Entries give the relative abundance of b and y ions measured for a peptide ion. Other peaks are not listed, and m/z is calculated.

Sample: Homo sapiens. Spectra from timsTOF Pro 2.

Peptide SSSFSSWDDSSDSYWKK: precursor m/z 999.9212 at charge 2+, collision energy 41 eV
1590.671,48 = y13
1538.555,13 = b14
1503.639,27 = y12
1288.460,14 = b12
1115.500,45 = y9
1000.473,18 = y8
999.369,56 = b9
913.441,100 = y7
826.409,14 = y6
711.382,16 = y5
496.204,39 = b5
461.287,74 = y3
275.208,42 = y2

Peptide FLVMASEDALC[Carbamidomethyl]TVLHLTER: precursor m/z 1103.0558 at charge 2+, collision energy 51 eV
1643.806,14 = y14
1427.731,55 = y12
1241.667,30 = y10
768.436,37 = y6
655.352,62 = y5
562.306,18 = b5
518.293,97 = y4
405.209,63 = y3
360.228,14 = b3
261.160,100 = b2

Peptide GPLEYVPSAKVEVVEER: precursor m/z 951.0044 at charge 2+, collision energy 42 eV
1597.847,15 = b15
1341.737,81 = y12
1270.668,43 = b12
1242.669,67 = y11
1145.616,57 = y10
859.452,63 = y7
659.340,18 = b6
631.341,100 = y5
560.271,33 = b5
532.273,66 = y4
268.166,85 = b3

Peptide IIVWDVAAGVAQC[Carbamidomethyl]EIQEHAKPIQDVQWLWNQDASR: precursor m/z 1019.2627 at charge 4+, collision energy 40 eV
1575.265,17 = y26++
1303.618,63 = y10
1175.559,49 = y9
1028.024,45 = y17++
1024.583,70 = b10
989.480,27 = y8
876.396,79 = y7
690.317,49 = y6
627.350,45 = b5
576.274,99 = y5
326.244,77 = b3
227.175,100 = b2

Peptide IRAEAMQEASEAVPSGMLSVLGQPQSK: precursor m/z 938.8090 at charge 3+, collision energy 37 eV
1428.752,24 = y14
1386.668,11 = b13
1178.585,80 = b23++
1086.045,39 = b21++
1000.488,26 = b9
943.521,10 = y9
943.488,10 = y19++
936.453,41 = b18++
856.489,42 = y8
764.414,59 = y15++
757.420,27 = y7
714.879,56 = y14++
693.838,100 = b13++
672.350,26 = b6
644.336,11 = y6
644.304,83 = b12++
544.264,28 = b10++
470.272,26 = b4
459.256,32 = y4
270.192,38 = b2

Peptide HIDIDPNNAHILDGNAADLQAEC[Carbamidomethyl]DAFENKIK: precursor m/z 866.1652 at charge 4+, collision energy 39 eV
1565.763,25 = y13
1537.681,13 = b28++
1452.679,11 = y12
1324.620,34 = y11
1253.583,52 = y10
1249.572,33 = b23++
1240.607,11 = b11
1236.595,25 = y22++
1169.557,33 = b22++
1168.065,90 = y21++
1124.541,30 = y9
1111.523,28 = y20++
1005.487,26 = b19++
997.468,14 = y18++
990.464,29 = b9
964.510,25 = y8
948.945,33 = b18++
919.427,13 = b8
891.432,29 = b17++
855.913,29 = b16++
849.483,25 = y7
820.395,51 = b15++
805.384,54 = b7
763.373,26 = b14++
734.863,45 = b13++
677.349,14 = b12++
662.814,40 = y11++
631.377,12 = y5
627.295,85 = y10++
620.807,72 = b11++
594.288,47 = b5
564.265,70 = b10++
562.774,85 = y9++
502.335,40 = y4
495.736,100 = b9++
479.261,24 = b4
460.217,97 = b8++
388.292,38 = y3
366.177,28 = b3
251.150,11 = b2

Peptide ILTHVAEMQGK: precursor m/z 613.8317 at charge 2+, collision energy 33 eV
1113.572,42 = y10
1080.551,11 = b10
1023.529,36 = b9
1000.488,98 = y9
899.440,15 = y8
895.471,25 = b8
764.430,49 = b7
762.381,74 = y7
663.313,100 = y6
635.388,16 = b6
592.276,14 = y5
564.350,64 = b5
465.282,11 = b4
463.233,65 = y4
332.193,74 = y3
227.175,43 = b2
204.134,56 = y2

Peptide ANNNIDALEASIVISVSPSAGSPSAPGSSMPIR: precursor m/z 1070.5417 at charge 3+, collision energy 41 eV
1585.764,13 = y17
1498.732,29 = y16
1438.754,43 = b14
1314.647,31 = y14
1243.610,48 = y13
1186.589,16 = y12
1099.556,61 = y11
992.512,61 = y21++
955.448,15 = b9
942.978,13 = y20++
886.436,16 = y19++
844.435,43 = y8
826.405,64 = b8
793.386,72 = y17++
749.870,65 = y16++
713.321,61 = b7
642.284,45 = b6
593.798,43 = y12++
550.282,87 = y11++
527.257,35 = b5
422.721,100 = y8++
414.173,31 = b4
385.256,72 = y3

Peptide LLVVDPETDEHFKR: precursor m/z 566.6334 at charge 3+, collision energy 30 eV
1273.581,11 = y10
1158.554,20 = y9
1061.501,6 = y8
982.509,5 = b9
932.458,5 = y7
831.411,23 = y6
766.435,10 = b7
736.362,28 = y12++
716.384,10 = y5
686.828,6 = y11++
637.294,25 = y10++
587.341,36 = y4
579.781,100 = y9++
531.254,22 = y8++
326.244,31 = b3

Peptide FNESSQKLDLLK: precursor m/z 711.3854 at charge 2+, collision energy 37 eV
1275.658,21 = b11
1274.695,8 = y11
1162.574,9 = b10
1160.652,8 = y10
1049.490,46 = b9
1031.609,39 = y9
944.578,20 = y8
934.463,100 = b8
857.545,20 = y7
821.379,43 = b7
729.487,47 = y6
601.392,20 = y5
565.225,18 = b5
488.308,31 = y4
478.193,9 = b4
391.161,53 = b3
373.281,41 = y3
262.119,47 = b2
260.197,37 = y2

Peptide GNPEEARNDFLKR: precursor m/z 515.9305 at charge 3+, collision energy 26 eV
687.860,100 = y11++
639.333,79 = y10++
574.812,52 = y9++
563.366,30 = y4
510.291,46 = y8++
416.298,13 = y3
269.124,40 = b3

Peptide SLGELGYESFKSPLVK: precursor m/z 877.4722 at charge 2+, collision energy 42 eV
1607.832,18 = b15
1298.626,66 = b12
1254.673,15 = y11
1197.651,38 = y10
1034.588,34 = y9
905.545,32 = y8
849.399,15 = b8
671.445,29 = y6
557.293,32 = b6
543.350,41 = y5
500.271,34 = b5
456.318,34 = y4
387.187,34 = b4
258.145,62 = b3
201.123,100 = b2

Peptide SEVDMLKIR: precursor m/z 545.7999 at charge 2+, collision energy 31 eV
1003.560,6 = y8
874.518,37 = y7
775.449,100 = y6
660.423,58 = y5
529.382,35 = y4
431.177,58 = b4
416.298,45 = y3
316.150,30 = b3
288.203,35 = y2
217.082,35 = b2

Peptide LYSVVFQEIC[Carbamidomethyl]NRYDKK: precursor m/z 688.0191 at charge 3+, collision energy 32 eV
1500.726,6 = y11
1353.658,12 = y10
1353.651,24 = b11
1225.599,14 = y9
1096.557,28 = y8
983.473,24 = y7
974.983,14 = y15++
966.493,18 = b8
894.425,53 = b14++
893.451,100 = y14++
849.935,34 = y13++
823.442,34 = y6
800.401,14 = y12++
750.867,6 = y11++
709.399,29 = y5
677.333,35 = y10++
613.303,63 = y9++
553.298,17 = y4
548.782,13 = y8++
463.255,22 = b4
390.235,41 = y3
364.187,42 = b3
277.155,21 = b2
277.153,12 = y4++
275.208,27 = y2